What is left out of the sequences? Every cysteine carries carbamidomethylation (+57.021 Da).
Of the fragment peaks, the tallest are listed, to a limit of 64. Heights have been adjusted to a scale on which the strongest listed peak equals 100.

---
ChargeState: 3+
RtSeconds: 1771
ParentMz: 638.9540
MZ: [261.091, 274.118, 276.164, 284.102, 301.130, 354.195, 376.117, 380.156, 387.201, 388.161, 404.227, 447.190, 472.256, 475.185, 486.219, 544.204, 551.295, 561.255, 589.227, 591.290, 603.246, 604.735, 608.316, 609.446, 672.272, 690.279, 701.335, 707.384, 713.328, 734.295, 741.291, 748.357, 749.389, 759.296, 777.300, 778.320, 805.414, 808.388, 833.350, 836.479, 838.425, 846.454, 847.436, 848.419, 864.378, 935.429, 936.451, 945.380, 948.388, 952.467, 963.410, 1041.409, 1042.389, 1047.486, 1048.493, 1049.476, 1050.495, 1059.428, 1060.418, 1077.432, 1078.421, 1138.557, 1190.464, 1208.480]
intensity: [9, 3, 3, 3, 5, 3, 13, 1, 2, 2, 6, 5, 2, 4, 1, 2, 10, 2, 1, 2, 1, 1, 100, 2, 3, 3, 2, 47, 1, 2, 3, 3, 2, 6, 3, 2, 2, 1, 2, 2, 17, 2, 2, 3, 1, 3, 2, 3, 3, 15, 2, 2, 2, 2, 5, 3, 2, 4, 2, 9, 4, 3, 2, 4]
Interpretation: MEDVGGTSWNMVGFQTR
Probability: 0.99
Mods: none | Elemental formula: C81H123N23O27S2 | Calculated monoisotopic mass: 1913.8400 Da | Intensity explained: 78% | From protein: Methylenetetrahydrofolate--tRNA-(uracil-5-)-methyltransferase TrmFO (trmFO, Q9S449) | Observed mass: 1913.840 Da
Fragment annotation: y5 = 608.316; y6 = 707.384; y7 = 838.425; y8 = 952.467; b3 = 376.117; y4 = 551.295; b2 = 261.091; b10 = 1077.432; b8-H2O = 759.296; y3 = 404.227; internal-WN = 301.130; a4 = 447.190; b10-H2O = 1059.428; b11 = 1208.480; b4 = 475.185; y6²⁺ = 354.195; b9-H2O = 945.380; b7-H2O = 672.272; internal-SW = 274.118; b7 = 690.279; y2 = 276.164; y9 = 1138.557; internal-SWN = 388.161; y5-NH3 = 591.290; y3-NH3 = 387.201; b11-H2O = 1190.464; b6 = 589.227

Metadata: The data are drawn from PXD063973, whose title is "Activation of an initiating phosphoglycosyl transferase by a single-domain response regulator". organism=Myxococcus xanthus DK 1622. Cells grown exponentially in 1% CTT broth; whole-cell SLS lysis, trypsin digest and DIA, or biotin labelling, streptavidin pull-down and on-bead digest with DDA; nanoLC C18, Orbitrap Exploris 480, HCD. Recorded for this sample: strain: DK1622 background; material: cells. The protease here was trypsin. The fragmentation method was HCD, and the measurements were made on Orbitrap Exploris 480.